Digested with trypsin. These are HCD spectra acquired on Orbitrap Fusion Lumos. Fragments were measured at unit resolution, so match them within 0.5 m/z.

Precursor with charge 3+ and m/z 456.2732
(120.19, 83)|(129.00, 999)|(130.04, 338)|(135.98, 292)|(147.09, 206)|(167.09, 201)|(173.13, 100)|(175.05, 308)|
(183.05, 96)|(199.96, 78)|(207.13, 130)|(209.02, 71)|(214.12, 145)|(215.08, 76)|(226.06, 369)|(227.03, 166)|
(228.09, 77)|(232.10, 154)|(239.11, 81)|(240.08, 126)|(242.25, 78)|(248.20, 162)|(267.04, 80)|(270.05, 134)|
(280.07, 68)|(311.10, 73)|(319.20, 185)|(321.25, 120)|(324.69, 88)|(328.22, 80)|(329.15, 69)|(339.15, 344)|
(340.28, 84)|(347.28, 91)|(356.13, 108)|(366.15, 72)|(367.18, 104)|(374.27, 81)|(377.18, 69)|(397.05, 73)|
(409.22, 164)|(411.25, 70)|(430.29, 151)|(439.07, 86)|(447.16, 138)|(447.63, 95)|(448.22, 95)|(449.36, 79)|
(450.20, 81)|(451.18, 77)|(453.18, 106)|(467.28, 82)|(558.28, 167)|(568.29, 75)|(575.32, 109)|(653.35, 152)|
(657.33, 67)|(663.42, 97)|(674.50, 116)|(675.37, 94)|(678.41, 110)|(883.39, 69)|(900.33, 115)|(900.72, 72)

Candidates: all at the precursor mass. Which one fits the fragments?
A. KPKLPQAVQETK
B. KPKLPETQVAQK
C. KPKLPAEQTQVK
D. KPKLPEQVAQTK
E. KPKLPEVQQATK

The peptide is KPKLPEVQQATK (E).

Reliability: very high
Peaks accounted for: {"y1-H2O": 129.00, "y1": 147.09, "b2-NH3": 209.02, "b2": 226.06, "b6^3+": 232.10, "y2": 248.20, "y3": 319.20, "b6^2+": 347.28, "b7^2+": 397.05, "y4-NH3": 430.29, "y4": 447.16, "b4": 467.28, "y5-NH3": 558.28, "y5": 575.32, "y6-NH3": 657.33, "y6": 674.50, "y8-NH3": 883.39, "y8": 900.33}